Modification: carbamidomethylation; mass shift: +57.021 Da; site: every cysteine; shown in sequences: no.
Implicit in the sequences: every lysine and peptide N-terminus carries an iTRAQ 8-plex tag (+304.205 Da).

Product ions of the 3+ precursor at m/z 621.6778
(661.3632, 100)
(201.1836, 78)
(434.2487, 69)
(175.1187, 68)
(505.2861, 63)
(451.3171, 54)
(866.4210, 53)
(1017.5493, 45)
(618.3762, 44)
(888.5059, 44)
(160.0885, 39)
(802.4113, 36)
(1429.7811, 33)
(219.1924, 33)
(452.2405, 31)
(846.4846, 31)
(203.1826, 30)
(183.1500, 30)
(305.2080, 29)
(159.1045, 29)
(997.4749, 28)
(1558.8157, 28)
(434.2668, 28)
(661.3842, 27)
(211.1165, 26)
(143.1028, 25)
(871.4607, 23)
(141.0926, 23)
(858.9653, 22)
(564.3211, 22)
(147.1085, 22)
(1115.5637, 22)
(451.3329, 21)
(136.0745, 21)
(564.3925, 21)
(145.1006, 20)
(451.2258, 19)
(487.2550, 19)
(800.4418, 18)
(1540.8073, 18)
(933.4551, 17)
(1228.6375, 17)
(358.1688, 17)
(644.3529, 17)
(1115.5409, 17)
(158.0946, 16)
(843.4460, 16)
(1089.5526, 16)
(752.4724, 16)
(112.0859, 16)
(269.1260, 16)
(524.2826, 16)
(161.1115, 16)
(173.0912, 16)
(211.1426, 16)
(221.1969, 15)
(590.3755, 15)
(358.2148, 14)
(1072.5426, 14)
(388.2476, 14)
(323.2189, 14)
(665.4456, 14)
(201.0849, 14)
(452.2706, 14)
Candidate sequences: {"EALLDEARPLFER": "high, 99%"}
Modified residues: only the fixed ones
Theoretical neutral mass: 1862.0205 Da
Precursor error: -4.8 ppm
Bond coverage: 9 of 12
Residues the ladder does not order: L4-D5, A7-R8, F11-E12
Ions assigned: y5 at 661.3632, b1 at 434.2487, y1 at 175.1187, b2 at 505.2861, y8 at 1017.5493, b3 at 618.3762, y7 at 888.5059, y12 at 1429.7811, b5 at 846.4846, y4 at 564.3211, y3 at 451.2258, int PLFE at 487.2550, y6-NH3 at 800.4418, y10-NH3 at 1228.6375, y5-NH3 at 644.3529, y9-NH3 at 1115.5409, y1-NH3 at 158.0946, imm. R-NH3 at 112.0859, a3 at 590.3755, int PLF at 358.2148

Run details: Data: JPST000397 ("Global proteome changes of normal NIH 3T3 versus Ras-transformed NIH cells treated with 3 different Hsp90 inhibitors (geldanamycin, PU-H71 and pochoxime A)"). The sample under study is from Mus musculus. The sample: material: cultured fibroblast cells; time: 24 h treatment; medium: DMEM with 10% fetal bovine serum; mixed in run: normal NIH-3T3 and Ras-transformed NIH-3T3 cells treated with vehicle (DMSO), geldanamycin, PU-H71 or pochoxime A. The proteins underwent trypsin digestion. Instrument = TripleTOF 5600.